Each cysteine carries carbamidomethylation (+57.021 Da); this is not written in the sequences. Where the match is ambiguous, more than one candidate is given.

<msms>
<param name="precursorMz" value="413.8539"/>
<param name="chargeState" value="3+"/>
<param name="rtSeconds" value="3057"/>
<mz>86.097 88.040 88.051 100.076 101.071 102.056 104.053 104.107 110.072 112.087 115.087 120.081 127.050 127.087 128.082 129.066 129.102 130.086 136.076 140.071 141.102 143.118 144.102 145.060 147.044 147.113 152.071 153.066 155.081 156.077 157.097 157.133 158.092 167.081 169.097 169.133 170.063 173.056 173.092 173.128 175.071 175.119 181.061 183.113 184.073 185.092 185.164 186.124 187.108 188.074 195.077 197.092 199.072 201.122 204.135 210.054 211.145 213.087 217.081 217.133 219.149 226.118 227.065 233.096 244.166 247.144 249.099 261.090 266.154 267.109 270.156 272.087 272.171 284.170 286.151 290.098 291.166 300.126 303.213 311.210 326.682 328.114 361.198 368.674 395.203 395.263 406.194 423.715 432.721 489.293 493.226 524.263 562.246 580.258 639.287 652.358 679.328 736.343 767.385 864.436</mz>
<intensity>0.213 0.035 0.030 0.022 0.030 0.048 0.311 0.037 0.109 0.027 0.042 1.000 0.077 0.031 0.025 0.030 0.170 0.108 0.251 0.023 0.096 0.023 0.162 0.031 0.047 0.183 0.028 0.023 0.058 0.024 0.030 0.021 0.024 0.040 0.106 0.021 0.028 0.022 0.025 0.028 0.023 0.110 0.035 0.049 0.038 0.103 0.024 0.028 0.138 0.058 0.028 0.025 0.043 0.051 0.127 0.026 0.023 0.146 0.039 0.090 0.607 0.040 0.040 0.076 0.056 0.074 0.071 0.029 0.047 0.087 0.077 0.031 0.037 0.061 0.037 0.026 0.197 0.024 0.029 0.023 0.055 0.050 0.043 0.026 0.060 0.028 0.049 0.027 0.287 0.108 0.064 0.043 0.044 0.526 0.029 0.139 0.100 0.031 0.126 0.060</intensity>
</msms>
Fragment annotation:
147.11	y1
303.21	y2
489.29	y3
652.36	y4
326.68	y4^2
767.39	y5
864.44	y6
432.72	y6^2
261.09	b2
129.10	y1-18
130.09	y1-17
423.72	y6-18^2
233.10	a2
328.11	internal DPD
88.04	imm. D
102.06	imm. E
104.05	imm. M
112.09	imm. R-17
136.08	imm. Y
Proposed sequence: MEDPDYWRK
Certainty: confident
Theoretical neutral mass: 1238.5390 Da | Error: +0.7 ppm | Share of listed intensity explained: 25% | Backbone bonds with an ion: 7 of 8 | Protein: Ribosome biogenesis protein BOP1 homolog (Y48B6A.1, Q9U2A9) | Protein positions: 102-110 | Observed mass: 1238.540 Da | Order taken from the database: M1-E2

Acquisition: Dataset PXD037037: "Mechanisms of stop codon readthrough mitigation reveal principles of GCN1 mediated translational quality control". The study covers Caenorhabditis elegans and Homo sapiens. Proteolytic enzyme: trypsin. Spectra from Q Exactive HF, fragmentation method HCD.